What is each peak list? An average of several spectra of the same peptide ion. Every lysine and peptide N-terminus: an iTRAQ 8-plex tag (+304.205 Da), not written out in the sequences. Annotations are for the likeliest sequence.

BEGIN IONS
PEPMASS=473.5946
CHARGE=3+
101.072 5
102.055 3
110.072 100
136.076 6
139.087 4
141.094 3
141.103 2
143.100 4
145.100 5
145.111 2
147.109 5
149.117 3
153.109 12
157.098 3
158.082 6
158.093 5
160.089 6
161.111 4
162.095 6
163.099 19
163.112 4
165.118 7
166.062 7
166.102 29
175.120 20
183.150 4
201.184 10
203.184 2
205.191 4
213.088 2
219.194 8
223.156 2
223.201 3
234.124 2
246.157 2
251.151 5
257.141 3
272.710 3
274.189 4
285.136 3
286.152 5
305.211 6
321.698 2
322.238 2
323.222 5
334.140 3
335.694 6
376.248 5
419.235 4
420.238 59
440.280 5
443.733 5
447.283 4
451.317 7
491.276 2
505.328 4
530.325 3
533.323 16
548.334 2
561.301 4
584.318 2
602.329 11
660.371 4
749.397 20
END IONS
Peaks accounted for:
175.120 → y1
602.329 → y5
749.397 → y6
443.733 → y7++
420.238 → b1
533.323 → b2
335.694 → b3++
158.093 → y1-NH3
286.152 → y2-NH3
584.318 → y5-H2O
491.276 → y8-H2O++
505.328 → a2
223.156 → int. IH-CO
251.151 → int. IH
257.141 → int. HF-CO
285.136 → int. HF
334.140 → int. FEG
101.072 → immonium Q
102.055 → immonium E
110.072 → immonium H
305.211 → intact tag
Candidate: DIHFEGLQR
Certainty: confident, 99%
Formula: C56[13C]7H99N18[15N]O18; Calculated monoisotopic mass: 1417.7621 Da; Explained intensity: 55%; Protein match: Outer membrane protein assembly factor BamA (bamA, P0A940); Protein's organism: Escherichia coli

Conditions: The analysed material came from Escherichia coli. Peptide fragmentation: HCD.